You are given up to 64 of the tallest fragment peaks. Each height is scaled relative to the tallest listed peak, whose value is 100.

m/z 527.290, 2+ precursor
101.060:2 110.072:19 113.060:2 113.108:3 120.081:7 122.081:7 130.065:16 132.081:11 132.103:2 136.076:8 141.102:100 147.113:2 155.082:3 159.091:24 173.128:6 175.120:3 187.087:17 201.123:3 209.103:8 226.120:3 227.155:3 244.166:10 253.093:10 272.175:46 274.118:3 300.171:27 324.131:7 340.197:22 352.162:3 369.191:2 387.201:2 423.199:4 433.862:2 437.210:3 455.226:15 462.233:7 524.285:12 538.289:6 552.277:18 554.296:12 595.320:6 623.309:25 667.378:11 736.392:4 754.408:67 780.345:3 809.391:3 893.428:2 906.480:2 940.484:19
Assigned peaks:
- 132.103: y1
- 340.197: y3
- 455.226: y4
- 554.296: y5
- 667.378: y6
- 754.408: y7
- 940.484: y8
- 300.171: b2
- 387.201: b3
- 437.210: y4-H2O
- 736.392: y7-H2O
- 369.191: b3-H2O
- 272.175: a2
- 173.128: int(SL-CO)
- 201.123: int(SL)
- 209.103: int(HA)
- 253.093: int(DH)
- 274.118: int(WS)
- 324.131: int(DHA)
- 352.162: int(VDH)
- 423.199: int(VDHA)
- 110.072: immonium H
- 159.091: immonium W
Leading candidate: IWSLVDHAL [confident]
PTMs: none
Molecular formula: C50H76N12O13
Theoretical neutral mass: 1052.5655 Da
Share of listed intensity explained: 53%
From protein: Echinoderm microtubule-associated protein-like 5 (Eml5, Q8BQM8)
Observed mass: 1052.565 Da
Order not shown by the fragments: H7-A8

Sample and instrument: The biological material was derived from Mus musculus. Recorded for this sample: material: brain. The proteins underwent trypsin digestion. The spectra were recorded on Q Exactive.